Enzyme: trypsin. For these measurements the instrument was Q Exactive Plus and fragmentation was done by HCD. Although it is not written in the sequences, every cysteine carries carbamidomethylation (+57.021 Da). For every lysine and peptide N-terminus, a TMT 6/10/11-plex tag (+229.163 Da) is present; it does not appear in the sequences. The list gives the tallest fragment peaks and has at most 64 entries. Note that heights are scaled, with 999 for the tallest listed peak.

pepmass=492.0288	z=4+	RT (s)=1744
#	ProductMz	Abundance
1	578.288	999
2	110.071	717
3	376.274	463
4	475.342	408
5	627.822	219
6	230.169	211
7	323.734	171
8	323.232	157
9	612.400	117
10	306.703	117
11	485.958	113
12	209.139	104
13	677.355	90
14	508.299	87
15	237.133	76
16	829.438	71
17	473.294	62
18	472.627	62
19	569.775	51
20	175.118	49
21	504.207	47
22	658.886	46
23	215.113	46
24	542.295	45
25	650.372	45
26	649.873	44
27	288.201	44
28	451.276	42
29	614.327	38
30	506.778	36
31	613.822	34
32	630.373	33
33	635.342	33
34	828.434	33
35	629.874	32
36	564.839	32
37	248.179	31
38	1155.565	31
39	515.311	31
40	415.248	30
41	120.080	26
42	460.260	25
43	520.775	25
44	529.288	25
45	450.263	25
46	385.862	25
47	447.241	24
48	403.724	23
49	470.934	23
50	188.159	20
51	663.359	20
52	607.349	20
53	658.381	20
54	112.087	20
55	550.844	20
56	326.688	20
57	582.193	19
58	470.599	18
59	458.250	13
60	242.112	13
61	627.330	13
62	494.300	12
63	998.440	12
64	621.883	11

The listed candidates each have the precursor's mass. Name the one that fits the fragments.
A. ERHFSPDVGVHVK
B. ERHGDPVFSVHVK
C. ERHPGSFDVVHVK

C, that is, ERHPGSFDVVHVK. Matched b and y ions stand at 8 for A, 10 for B and 14 for C.

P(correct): 99%
Fragment assignments:
110.071	immonium H
112.087	immonium R-17
120.080	immonium F
209.139	VH-28 internal
230.169	whole tag
237.133	VH internal
242.112	PGS internal
306.703	y(3)^2+
326.688	b(3)^2+
376.274	y(1)
385.862	b(8)^3+
403.724	b(5)^2+
447.241	b(6)^2+
475.342	y(2)
504.207	PGSFD internal
515.311	b(2)
520.775	b(7)^2+
569.775	b(8)-17^2+
578.288	b(8)^2+
612.400	y(3)
627.822	b(9)^2+
635.342	b(3)-17
677.355	b(10)^2+
1155.565	b(8)